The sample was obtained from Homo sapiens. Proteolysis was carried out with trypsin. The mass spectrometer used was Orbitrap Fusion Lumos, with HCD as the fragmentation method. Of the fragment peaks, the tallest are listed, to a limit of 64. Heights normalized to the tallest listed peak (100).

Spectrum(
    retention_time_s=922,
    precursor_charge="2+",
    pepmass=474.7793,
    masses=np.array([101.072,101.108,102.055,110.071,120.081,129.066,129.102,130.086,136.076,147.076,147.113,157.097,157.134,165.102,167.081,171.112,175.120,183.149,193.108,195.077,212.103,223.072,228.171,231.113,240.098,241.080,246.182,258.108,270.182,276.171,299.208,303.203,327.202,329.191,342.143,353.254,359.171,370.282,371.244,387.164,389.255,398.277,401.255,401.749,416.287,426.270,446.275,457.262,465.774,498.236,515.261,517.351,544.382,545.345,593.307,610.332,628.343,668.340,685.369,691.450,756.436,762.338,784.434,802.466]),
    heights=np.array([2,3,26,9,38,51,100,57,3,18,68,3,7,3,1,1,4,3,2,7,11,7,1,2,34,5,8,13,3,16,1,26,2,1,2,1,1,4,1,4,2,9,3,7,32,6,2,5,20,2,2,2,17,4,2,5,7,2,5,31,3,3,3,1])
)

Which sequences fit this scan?
EQFKLGVK
Match confidence: 99%

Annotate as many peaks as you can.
[(147.113, "y1"), (246.182, "y2"), (303.203, "y3"), (416.287, "y4"), (544.382, "y5"), (691.450, "y6"), (258.108, "b2"), (129.102, "y1-H2O"), (130.086, "y1-NH3"), (228.171, "y2-H2O"), (398.277, "y4-H2O"), (401.749, "y7-NH3++"), (240.098, "b2-H2O"), (241.080, "b2-NH3"), (387.164, "b3-H2O"), (515.261, "b4-H2O"), (628.343, "b5-H2O"), (685.369, "b6-H2O"), (784.434, "b7-H2O"), (102.055, "a1"), (465.774, "p-H2O++"), (157.097, "int. GV"), (171.112, "int. LG"), (270.182, "int. LGV"), (276.171, "int. FK"), (299.208, "int. KLG"), (389.255, "int. FKL"), (446.275, "int. FKLG"), (101.072, "imm(Q)"), (101.108, "imm(K)"), (120.081, "imm(F)")]

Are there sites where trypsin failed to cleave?
1, after K4.